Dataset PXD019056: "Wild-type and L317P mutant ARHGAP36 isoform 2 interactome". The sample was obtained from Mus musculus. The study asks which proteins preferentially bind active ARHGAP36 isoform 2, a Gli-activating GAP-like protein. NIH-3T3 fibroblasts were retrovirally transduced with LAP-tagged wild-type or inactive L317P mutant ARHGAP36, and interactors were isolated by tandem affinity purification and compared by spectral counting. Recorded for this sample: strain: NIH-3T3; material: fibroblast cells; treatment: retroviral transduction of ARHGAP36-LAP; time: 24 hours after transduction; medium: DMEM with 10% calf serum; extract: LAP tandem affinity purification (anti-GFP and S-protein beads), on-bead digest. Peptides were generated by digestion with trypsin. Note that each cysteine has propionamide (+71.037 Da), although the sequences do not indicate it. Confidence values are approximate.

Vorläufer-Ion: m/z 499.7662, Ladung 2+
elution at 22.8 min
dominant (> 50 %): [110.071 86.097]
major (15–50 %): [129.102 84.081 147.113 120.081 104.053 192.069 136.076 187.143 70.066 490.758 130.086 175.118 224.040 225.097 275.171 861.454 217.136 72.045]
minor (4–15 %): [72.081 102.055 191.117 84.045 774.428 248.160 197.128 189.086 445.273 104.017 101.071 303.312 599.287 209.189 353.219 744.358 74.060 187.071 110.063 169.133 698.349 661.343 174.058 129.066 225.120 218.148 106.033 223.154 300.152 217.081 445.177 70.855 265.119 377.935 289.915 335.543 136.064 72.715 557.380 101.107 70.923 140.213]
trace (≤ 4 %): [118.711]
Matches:
1. HSLTDGLGAK (0.99)
Mods: none; Molecular formula: C42H71N13O15; Calculated monoisotopic mass: 997.5193 Da; Precursor mass error: -1.4 ppm; Share of listed intensity explained: 46%; Bond coverage: 7 of 9; Protein match: FAT atypical cadherin 1 (Fat1, A0A1L1SQU7); Species: Mus musculus
Matched peaks: immonium H (110.071) | immonium L/I (86.097) | y1-H2O+ (129.102) | immonium K-NH3 (84.081) | y1+ (147.113) | p-H2O++ (490.758) | y1-NH3+ (130.086) | b2+ (225.097) | y3+ (275.171) | y9+ (861.454) | y8+ (774.428) | y5+ (445.273) | immonium T (74.060) | y7+ (661.343) | y2+ (218.148) | immonium K (101.107)